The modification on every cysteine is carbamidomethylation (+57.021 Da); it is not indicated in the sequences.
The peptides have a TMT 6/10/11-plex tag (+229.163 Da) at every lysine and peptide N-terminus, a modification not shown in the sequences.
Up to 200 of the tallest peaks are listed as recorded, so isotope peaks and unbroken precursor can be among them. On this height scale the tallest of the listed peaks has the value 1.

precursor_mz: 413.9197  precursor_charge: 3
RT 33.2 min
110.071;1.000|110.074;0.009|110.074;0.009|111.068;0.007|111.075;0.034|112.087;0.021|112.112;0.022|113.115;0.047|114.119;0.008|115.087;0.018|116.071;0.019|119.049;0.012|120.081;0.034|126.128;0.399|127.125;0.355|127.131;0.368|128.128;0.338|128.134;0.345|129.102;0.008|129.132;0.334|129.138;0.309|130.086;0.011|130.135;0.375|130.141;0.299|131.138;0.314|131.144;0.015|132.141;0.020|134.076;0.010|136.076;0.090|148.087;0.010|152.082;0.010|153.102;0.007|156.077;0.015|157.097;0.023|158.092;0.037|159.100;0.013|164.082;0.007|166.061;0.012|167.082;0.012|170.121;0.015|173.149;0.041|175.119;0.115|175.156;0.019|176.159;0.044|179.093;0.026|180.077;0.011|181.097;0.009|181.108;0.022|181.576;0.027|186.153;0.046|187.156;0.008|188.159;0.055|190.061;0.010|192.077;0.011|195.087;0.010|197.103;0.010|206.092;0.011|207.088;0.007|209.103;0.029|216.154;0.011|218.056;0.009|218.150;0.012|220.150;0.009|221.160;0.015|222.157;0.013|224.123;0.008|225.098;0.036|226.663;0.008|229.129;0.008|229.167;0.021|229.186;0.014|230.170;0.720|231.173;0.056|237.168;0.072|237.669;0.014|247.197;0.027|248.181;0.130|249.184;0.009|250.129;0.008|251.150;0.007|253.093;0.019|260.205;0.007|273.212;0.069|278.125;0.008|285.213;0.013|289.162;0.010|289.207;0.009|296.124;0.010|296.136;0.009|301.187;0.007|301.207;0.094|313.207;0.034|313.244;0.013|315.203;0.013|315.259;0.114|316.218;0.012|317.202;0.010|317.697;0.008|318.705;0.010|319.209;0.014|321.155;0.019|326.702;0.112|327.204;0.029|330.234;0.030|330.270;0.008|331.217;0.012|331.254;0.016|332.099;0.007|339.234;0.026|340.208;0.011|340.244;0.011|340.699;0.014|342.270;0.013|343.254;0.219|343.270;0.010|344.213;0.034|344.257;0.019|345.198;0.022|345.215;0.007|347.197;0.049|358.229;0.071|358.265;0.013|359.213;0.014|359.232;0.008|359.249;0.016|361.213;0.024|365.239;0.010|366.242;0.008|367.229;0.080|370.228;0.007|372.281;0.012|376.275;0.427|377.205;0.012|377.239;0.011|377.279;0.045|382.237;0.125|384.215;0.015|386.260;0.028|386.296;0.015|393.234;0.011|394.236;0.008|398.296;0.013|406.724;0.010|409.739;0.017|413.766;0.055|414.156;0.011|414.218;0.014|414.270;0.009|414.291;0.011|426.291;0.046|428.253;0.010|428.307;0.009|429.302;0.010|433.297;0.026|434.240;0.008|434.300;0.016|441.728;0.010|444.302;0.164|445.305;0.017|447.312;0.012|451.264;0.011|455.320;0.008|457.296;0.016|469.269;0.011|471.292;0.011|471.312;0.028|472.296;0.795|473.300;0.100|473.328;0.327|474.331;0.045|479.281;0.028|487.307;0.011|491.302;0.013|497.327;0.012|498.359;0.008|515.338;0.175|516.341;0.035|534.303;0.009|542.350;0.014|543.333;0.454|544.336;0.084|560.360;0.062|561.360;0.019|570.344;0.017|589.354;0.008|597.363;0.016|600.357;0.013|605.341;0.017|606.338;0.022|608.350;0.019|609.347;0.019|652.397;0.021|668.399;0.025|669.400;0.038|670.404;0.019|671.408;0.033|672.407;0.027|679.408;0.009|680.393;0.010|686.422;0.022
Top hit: LEAHSPK, 95%
Molecular formula: C50[13C]8H96N12[15N]2O15
Backbone bonds with an ion: 6 of 6
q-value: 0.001
Protein match: Pleckstrin homology domain containing, family A member 5 (Plekha5, E9Q6H8)
Location: 655-661
Observed mass: 1238.737 Da
Order not shown by the fragments: none
Peak assignments: 110.071 H immonium, 472.296 b2, 230.170 whole tag, 543.333 b3, 376.275 y1, 126.128 reporter, 130.135 reporter, 127.131 reporter, 127.125 reporter, 128.134 reporter, 128.128 reporter, 129.132 reporter, 473.328 y2, 131.138 reporter, 129.138 reporter, 130.141 reporter, 343.254 b1, 515.338 a3, 444.302 a2, 315.259 a1, 473.300 b2 isotope, 544.336 b3 isotope, 237.168 y2++, 560.360 y3, 231.173 whole tag isotope, 474.331 y2 isotope, 377.279 y1 isotope, 225.098 int HS, 516.341 a3 isotope, 209.103 int AH, 181.108 int AH-CO, 652.397 a4, 132.141 reporter isotope, 561.360 y3 isotope, 344.257 b1 isotope, 445.305 a2 isotope, 359.249 y1-NH3, 131.144 reporter, 384.215 b5++, 542.350 y3-H2O, 340.699 b4++, 237.669 y2++ isotope, 358.265 y1-H2O, 340.208 y4-H2O++, 197.103 int HS-CO, 680.393 b4, 296.136 int AHS, 679.408 y4-H2O, 278.125 int AHS-H2O, 455.320 y2-H2O, 207.088 int HS-H2O

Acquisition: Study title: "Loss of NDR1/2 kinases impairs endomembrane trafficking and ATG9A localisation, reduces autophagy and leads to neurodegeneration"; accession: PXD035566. Source organism: Mus musculus. Sample details: strain: C57BL/6J background; material: hippocampus; time: postnatal day 20; extract: total proteome (phospho-enrichment flow-through), high-pH reversed-phase fraction; tmt mix: 5 control and 5 Ndr1/2 double knockout hippocampi; fraction: high-pH fraction 4. Proteolysis: trypsin. Fragment spectra were generated by HCD and measured on Orbitrap Eclipse.